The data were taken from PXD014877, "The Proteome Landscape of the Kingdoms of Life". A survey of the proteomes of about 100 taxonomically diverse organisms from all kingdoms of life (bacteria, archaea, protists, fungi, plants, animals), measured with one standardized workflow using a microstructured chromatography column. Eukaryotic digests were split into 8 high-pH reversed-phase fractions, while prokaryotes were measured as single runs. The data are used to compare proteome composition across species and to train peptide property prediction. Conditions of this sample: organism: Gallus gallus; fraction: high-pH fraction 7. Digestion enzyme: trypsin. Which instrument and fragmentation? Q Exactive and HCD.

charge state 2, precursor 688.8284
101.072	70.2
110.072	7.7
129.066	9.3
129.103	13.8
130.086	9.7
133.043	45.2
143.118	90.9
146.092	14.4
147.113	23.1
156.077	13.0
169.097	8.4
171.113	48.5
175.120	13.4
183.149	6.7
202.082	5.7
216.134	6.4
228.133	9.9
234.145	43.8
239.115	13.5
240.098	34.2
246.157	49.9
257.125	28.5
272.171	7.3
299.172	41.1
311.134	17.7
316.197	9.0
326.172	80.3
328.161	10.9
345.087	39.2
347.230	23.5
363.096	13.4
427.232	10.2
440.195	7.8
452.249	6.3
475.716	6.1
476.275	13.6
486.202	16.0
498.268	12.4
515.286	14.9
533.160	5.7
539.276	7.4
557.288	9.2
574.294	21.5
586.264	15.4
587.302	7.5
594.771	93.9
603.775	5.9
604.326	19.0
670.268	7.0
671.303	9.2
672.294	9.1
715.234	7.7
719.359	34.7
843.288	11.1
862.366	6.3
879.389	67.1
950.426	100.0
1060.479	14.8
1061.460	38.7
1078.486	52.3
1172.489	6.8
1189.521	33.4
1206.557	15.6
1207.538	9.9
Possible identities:
- AVQQAC[Carbamidomethyl]DQELSK - 0.99
Modified residues: carbamidomethylation on C6 | Elemental formula: C55H93N17O22S | Monoisotopic mass: 1375.6402 Da | Error: +1.5 ppm | Matched intensity: 66% | Bonds covered: 10 of 11 | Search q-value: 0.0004 | Protein match: DNA fragmentation factor subunit alpha (DFFA, A0A8V0YXQ9) | Organism: Gallus gallus | Precursor neutral mass: 1375.642 Da
Peak annotations:
imm Q: 101.072
y1-H2O: 129.103
y1-NH3: 130.086
imm C(cam): 133.043
a2: 143.118
y1: 147.113
b2: 171.113
y2-H2O: 216.134
internal-VQ: 228.133
y2: 234.145
internal-QQ: 257.125
b3: 299.172
internal-QQA: 328.161
y3: 347.230
b4: 427.232
y7 2+: 440.195
y8 2+: 475.716
y4: 476.275
b5: 498.268
y5-NH3: 587.302
y10-H2O 2+: 594.771
y10 2+: 603.775
y5: 604.326
y6: 719.359
y7-NH3: 862.366
y7: 879.389
y8: 950.426
y9-H2O: 1060.479
y9-NH3: 1061.460
y9: 1078.486
y10-NH3: 1189.521